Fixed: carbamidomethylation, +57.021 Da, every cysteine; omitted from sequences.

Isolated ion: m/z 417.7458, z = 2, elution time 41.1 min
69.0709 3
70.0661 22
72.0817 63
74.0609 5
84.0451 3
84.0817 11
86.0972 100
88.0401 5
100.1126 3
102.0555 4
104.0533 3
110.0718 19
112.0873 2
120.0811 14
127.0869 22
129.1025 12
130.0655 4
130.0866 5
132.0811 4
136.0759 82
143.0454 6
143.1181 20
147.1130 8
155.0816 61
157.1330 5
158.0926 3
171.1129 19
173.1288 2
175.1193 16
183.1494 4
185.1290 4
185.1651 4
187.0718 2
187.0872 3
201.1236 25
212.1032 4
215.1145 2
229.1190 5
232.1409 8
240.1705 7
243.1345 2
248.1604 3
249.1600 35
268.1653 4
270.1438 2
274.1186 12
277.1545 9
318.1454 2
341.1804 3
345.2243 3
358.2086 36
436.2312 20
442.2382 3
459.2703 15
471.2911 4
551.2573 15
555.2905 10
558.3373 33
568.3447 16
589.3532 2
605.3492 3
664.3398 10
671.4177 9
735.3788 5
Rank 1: YLVNGLR 95%
Modified residues: none
Chemical formula: C38H63N11O10
Matched intensity: 53%
Cleavages seen: 5 of 6
Protein match: GTPase Der (der, A1B4S0)
Position in protein: 435-441
Organism: Paracoccus denitrificans
Labelled peaks: y1 175.1193; y3 345.2243; y4 459.2703; y5 558.3373; y6 671.4177; b2 277.1545; y1-NH3 158.0926; y4-NH3 442.2382; b3-H2O 358.2086; a2 249.1600; int GL-CO 143.1181; int GL 171.1129; immonium V 72.0817; immonium L/I 86.0972; immonium R-NH3 112.0873; immonium Y 136.0759

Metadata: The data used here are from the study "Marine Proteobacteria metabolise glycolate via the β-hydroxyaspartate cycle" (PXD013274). The sample was obtained from Paracoccus denitrificans PD1222. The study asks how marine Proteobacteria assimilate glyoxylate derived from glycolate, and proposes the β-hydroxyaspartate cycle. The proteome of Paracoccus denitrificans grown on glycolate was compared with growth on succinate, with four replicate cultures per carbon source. The sample: strain: PD1222; material: cells; time: mid-exponential phase; extract: SDS lysate, tryptic peptides (SP3). Cleavage enzyme: trypsin. Instrument = Q Exactive.